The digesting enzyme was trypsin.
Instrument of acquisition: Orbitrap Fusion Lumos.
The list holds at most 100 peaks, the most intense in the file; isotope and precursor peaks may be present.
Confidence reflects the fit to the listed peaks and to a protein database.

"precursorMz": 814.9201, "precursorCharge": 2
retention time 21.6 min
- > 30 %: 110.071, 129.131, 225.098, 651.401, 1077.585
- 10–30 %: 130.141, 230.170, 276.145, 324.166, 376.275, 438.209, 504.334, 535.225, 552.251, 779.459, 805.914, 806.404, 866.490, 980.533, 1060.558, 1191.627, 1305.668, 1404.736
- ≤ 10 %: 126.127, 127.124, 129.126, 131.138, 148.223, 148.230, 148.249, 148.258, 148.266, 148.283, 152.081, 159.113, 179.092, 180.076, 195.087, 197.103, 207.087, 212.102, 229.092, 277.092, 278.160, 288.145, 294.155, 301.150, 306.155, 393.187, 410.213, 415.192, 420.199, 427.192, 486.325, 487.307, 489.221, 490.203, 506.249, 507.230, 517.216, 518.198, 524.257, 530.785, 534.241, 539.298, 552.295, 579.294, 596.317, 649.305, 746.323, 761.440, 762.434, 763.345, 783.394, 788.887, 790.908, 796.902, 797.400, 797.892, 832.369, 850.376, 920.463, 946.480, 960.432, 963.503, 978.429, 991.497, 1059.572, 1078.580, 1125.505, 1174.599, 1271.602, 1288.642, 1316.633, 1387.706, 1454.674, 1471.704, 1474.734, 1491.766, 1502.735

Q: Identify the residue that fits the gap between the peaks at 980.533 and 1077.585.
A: The peaks are 97.052 apart, matching proline (P) with residue mass 97.053.

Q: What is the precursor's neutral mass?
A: Subtract 1.00728 from the m/z and multiply the result by 2: 1627.826 Da.

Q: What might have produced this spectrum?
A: {"HSVNNPNSQFQK(tmt)": "99%"}

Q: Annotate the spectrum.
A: 110.071 = H immonium; 126.127 = reporter ion; 127.124 = reporter ion; 129.126 = reporter ion; 129.131 = reporter ion; 130.141 = reporter ion; 131.138 = reporter ion; 197.103 = a2; 207.087 = b2-H2O; 212.102 = int. NP; 225.098 = b2; 229.092 = int. NN; 230.170 = whole tag; 301.150 = int. SVN; 306.155 = b3-H2O; 324.166 = b3; 376.275 = y1; 410.213 = a4; 415.192 = int. SVNN; 420.199 = b4-H2O; 427.192 = int. PNSQ; 438.209 = b4; 486.325 = y2-H2O; 487.307 = y2-NH3; 504.334 = y2; 524.257 = a5; 530.785 = y7-NH3++; 534.241 = b5-H2O; 535.225 = b5-NH3; 539.298 = y7++; 552.251 = b5; 596.317 = y8++; 649.305 = b6; 651.401 = y3; 746.323 = b7-NH3; 762.434 = y4-NH3; 763.345 = b7; 779.459 = y4; 805.914 = precursor-H2O++; 806.404 = precursor-NH3++; 832.369 = b8-H2O; 850.376 = b8; 866.490 = y5; 960.432 = b9-H2O; 963.503 = y6-NH3; 978.429 = b9; 980.533 = y6; 1059.572 = y7-H2O; 1060.558 = y7-NH3; 1077.585 = y7; 1078.580 = y7 isotope; 1125.505 = b10; 1174.599 = y8-NH3; 1191.627 = y8; 1288.642 = y9-NH3; 1305.668 = y9; 1387.706 = y10-NH3; 1404.736 = y10; 1474.734 = y11-NH3; 1491.766 = y11

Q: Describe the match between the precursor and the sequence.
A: With a calculated m/z of 814.9208, the error comes to -0.8 ppm.

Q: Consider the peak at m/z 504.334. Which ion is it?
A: You are looking at y2 at m/z 504.334, which corresponds to the last 2 residues (QK), charge 1+.